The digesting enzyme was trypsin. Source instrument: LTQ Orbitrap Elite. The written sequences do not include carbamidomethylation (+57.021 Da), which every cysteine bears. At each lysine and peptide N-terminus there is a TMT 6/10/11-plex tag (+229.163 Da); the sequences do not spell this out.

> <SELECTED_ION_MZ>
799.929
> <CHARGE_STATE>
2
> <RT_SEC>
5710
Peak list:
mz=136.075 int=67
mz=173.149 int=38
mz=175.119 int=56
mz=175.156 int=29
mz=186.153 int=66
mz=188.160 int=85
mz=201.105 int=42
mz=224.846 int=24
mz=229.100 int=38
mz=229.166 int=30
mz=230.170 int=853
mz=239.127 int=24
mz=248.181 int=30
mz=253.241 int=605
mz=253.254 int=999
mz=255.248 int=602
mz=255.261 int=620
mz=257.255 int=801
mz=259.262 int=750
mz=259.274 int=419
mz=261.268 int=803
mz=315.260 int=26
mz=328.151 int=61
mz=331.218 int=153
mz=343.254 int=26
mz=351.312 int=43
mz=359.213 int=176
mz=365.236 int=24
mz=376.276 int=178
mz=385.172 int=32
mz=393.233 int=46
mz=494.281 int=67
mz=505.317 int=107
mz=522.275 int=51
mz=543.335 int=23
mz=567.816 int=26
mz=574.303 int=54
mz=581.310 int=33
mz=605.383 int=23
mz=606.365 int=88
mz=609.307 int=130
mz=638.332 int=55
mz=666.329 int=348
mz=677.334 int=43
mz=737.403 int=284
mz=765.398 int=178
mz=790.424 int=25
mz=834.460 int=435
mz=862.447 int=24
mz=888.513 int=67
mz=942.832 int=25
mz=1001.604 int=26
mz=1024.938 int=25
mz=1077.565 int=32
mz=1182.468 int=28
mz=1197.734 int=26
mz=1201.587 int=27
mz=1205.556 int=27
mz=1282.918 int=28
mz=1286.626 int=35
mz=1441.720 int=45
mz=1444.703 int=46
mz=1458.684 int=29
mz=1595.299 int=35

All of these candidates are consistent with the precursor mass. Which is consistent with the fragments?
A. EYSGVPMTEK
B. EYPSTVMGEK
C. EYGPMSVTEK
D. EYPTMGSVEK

Answer: A
Count the b and y ions that match: 11 for A, 5 for B, 6 for C and 5 for D.

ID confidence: 99%
Assignments:
* 136.08 = Imm-Y
* 230.17 = intact tag
* 331.22 = a1+
* 359.21 = b1+
* 376.28 = y1+
* 494.28 = a2+
* 505.32 = y2+
* 522.28 = b2+
* 581.31 = a3+
* 606.37 = y3+
* 609.31 = b3+
* 638.33 = a4+
* 666.33 = b4+
* 737.40 = y4+
* 765.40 = b5+
* 834.46 = y5+
* 862.45 = b6+